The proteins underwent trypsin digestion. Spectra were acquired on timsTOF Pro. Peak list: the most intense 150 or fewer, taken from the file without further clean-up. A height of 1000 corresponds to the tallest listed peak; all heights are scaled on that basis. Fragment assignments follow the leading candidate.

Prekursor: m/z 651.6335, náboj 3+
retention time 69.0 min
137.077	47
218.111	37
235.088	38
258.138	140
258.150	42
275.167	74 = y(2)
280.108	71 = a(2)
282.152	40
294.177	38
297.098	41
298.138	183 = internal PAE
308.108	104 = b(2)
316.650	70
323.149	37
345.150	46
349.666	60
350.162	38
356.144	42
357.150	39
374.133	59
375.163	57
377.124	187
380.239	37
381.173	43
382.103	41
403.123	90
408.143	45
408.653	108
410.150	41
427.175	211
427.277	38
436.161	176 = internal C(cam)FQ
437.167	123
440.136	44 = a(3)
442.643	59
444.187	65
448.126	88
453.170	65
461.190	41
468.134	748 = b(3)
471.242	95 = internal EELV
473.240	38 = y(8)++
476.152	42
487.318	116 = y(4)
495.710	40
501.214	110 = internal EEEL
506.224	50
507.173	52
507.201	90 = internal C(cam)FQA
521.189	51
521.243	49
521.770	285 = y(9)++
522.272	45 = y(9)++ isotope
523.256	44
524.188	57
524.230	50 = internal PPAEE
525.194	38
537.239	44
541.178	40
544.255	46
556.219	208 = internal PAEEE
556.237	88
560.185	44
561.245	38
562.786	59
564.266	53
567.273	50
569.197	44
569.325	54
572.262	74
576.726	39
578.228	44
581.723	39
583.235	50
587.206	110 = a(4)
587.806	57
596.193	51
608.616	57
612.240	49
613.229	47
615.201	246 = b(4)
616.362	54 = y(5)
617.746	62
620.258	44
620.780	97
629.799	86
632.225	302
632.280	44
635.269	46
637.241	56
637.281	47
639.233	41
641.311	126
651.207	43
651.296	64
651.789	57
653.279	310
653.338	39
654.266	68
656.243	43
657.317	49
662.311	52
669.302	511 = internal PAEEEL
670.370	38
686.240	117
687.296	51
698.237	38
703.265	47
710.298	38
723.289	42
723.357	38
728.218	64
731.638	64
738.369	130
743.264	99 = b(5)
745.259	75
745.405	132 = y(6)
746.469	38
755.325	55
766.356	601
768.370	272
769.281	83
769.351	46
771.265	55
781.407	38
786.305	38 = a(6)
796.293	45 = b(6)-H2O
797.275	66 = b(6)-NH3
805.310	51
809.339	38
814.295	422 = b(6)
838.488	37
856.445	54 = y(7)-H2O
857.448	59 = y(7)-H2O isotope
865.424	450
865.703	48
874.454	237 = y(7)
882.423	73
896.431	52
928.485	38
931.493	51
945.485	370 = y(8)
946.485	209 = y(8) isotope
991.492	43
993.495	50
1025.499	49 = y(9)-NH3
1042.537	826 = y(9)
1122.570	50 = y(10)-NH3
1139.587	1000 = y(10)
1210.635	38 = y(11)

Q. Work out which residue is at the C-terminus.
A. Lysine [K].

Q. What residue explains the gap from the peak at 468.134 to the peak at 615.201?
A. The difference is 147.067, which corresponds to phenylalanine (F), residue mass 147.068.

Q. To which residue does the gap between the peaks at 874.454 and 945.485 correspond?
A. The match is alanine (A): gap 71.031, residue mass 71.037.

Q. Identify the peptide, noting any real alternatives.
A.
1. C(cam)FC(cam)FQAPPAEEELVQK (prob. 99%)

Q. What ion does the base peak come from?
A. The signal at m/z 1139.587 is annotated y(10): the last 10 residues (PPAEEELVQK), charge 1+.

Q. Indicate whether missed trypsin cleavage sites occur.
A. None.